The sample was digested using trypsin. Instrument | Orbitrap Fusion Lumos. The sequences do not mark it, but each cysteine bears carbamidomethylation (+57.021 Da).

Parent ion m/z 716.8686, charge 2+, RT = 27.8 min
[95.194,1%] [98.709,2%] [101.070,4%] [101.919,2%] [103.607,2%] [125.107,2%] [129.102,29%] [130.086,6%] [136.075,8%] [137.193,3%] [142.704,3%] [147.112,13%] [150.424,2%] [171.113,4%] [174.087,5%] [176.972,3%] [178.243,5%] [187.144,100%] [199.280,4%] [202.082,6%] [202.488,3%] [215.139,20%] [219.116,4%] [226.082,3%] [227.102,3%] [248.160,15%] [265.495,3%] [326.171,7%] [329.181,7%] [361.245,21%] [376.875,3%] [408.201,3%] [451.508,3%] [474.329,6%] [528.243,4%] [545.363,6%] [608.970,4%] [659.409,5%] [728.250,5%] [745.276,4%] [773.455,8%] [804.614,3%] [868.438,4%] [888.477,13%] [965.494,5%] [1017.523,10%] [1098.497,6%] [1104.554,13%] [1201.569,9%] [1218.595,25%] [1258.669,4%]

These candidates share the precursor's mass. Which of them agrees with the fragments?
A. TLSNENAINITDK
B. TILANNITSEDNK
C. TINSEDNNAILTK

TINSEDNNAILTK, listed as C. How many b and y ions does each candidate match? 5 for A, 3 for B and 13 for C.

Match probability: 99%
Interpreted peaks: {"y1-H2O": 129.102, "y1-NH3": 130.086, "y1": 147.112, "internal-NS-CO": 174.087, "a2": 187.144, "internal-NS": 202.082, "b2": 215.139, "y2": 248.160, "b3": 329.181, "y3": 361.245, "y4": 474.329, "y5": 545.363, "y6": 659.409, "y7": 773.455, "y8": 888.477, "y9": 1017.523, "y10": 1104.554, "y11-NH3": 1201.569, "y11": 1218.595}